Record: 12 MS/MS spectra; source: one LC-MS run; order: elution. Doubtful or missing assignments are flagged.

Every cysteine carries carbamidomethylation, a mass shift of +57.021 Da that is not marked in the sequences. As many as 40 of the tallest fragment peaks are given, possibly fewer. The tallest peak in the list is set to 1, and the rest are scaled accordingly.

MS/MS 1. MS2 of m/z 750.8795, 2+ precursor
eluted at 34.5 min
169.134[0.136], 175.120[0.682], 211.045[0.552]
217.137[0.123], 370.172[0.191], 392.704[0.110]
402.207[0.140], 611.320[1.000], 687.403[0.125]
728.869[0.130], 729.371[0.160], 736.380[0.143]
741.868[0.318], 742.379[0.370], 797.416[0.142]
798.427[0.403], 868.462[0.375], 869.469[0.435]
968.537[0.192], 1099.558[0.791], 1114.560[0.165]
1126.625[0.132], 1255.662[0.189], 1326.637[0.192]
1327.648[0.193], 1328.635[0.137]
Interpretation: SASRPGSIWTAPDR
Probability: 0.60
Marked peaks: 175.120 y(1)+; 370.172 y(3)-NH3+; 402.207 b(4)+; 741.868 parent-H2O++; 742.379 parent-NH3++; 1099.558 y(10)+; 1114.560 b(11)+; 1255.662 y(11)+; 1326.637 b(13)+; 1327.648 b(13)+ M+1

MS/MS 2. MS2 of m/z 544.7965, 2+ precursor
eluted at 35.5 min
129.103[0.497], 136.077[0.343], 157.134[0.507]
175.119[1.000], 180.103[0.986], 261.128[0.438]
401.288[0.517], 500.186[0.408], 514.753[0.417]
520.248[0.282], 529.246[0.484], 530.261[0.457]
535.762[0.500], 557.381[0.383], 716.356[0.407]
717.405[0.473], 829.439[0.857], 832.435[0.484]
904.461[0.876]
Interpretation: none found

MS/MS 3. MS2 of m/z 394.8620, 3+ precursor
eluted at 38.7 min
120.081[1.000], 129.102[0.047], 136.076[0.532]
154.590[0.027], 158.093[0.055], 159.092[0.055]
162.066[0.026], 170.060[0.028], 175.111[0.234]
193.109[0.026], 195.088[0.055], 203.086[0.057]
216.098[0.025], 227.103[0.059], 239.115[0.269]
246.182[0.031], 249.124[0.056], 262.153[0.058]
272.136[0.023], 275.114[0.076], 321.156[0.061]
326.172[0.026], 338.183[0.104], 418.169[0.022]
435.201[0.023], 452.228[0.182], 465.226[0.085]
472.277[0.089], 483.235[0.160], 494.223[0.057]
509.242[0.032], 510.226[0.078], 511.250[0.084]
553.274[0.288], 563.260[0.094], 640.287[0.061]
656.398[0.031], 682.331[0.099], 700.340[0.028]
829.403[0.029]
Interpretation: not identified

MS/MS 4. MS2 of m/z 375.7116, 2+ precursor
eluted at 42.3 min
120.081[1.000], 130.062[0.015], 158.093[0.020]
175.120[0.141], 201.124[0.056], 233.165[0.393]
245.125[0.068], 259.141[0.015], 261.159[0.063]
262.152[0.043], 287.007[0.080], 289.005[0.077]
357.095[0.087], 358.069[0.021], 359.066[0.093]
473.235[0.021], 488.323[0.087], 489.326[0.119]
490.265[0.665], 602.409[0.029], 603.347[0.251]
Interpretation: none found

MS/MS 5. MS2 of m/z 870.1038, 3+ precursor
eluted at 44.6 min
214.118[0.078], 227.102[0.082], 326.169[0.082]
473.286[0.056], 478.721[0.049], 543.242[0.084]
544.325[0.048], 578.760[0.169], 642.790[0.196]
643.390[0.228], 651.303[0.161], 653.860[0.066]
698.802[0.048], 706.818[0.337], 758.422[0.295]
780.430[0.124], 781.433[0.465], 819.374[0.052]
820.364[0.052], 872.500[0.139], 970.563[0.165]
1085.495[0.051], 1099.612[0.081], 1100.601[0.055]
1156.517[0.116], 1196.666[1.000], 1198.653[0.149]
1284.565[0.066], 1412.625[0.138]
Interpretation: unknown

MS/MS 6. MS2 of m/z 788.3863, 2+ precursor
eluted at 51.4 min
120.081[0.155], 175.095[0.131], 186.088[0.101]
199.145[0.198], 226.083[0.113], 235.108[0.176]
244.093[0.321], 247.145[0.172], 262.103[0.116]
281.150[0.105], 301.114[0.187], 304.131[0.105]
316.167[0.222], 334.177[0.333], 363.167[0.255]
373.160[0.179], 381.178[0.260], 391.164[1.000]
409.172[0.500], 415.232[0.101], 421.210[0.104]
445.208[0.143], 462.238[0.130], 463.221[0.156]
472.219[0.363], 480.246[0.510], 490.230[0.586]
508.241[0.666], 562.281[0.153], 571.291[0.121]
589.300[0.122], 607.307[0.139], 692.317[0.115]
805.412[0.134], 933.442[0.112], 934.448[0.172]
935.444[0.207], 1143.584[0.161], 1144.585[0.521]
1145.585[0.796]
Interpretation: no confident match

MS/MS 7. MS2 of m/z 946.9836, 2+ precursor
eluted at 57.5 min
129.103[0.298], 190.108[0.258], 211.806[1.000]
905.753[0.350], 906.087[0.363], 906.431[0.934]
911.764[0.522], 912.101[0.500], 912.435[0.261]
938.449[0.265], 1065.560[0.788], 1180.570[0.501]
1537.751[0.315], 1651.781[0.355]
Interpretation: KLDAGEVDGTFLACAGLR
Probability: 0.60
Marked peaks: 938.449 parent-NH3++; 1065.560 y(10)+; 1180.570 y(11)+; 1651.781 y(16)+

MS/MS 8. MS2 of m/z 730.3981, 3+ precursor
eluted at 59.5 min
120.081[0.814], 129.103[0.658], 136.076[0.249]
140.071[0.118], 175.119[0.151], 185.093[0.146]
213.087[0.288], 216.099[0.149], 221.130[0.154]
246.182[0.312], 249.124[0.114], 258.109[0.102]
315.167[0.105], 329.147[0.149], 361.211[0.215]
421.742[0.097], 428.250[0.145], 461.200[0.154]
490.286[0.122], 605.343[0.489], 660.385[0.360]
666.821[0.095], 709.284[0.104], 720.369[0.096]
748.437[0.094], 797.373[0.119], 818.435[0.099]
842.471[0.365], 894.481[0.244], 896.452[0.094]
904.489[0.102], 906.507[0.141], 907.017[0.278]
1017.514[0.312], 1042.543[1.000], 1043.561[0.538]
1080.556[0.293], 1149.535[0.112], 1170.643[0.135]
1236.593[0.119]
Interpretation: ETFTSQVLLKPDENIIDVK
Probability: 0.90
Calculated monoisotopic mass: 2188.1627 Da; Bonds covered: 6 of 18
Marked peaks: 120.081 Imm-F; 129.103 y(1)-H2O+; 213.087 b(2)-H2O+; 246.182 y(2)+; 315.167 internal SQV; 361.211 y(3)+; 428.250 internal SQVL; 461.200 b(4)-H2O+; 748.437 y(13)++; 906.507 y(16)++; 907.017 y(16)++ M+1; 1042.543 y(9)+; 1170.643 y(10)+

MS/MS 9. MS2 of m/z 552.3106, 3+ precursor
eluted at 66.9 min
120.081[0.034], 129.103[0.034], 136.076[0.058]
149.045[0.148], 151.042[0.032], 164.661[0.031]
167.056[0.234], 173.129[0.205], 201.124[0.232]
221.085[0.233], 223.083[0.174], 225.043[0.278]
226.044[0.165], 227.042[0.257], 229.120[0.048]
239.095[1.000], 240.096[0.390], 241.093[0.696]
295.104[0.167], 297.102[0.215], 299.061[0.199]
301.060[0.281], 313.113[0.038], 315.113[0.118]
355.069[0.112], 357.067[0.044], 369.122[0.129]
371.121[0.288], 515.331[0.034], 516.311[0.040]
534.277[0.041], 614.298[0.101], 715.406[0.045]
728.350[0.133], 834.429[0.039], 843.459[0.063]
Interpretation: DIAAAVASLGAAQALNAK
Probability: 0.60
Marked peaks: 129.103 y(1)-H2O+; 201.124 a(2)+; 229.120 b(2)+; 516.311 y(5)+; 715.406 y(7)+; 843.459 y(9)+

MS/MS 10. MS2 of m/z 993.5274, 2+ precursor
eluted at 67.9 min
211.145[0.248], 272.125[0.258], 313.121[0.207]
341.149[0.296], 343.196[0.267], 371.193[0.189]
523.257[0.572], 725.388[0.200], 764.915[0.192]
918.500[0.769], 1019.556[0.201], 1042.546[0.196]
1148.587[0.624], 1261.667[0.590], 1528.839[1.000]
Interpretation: not identified

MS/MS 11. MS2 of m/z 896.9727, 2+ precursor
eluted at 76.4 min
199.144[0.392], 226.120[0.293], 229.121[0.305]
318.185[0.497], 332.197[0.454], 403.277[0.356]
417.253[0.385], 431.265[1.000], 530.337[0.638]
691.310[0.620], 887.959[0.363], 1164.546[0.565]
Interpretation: unknown

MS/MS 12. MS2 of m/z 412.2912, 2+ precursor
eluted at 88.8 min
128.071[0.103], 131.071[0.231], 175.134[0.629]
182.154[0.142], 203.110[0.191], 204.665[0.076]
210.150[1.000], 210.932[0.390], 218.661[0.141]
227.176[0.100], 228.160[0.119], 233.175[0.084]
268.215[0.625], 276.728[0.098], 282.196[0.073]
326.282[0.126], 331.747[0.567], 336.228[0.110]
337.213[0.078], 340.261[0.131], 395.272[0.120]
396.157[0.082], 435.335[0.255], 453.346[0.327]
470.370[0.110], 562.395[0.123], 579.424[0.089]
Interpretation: none found

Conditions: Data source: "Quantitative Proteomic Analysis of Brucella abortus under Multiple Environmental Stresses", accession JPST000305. Species of origin: Brucella abortus. The protein sample was treated with trypsin for digestion. Measured on Q Exactive.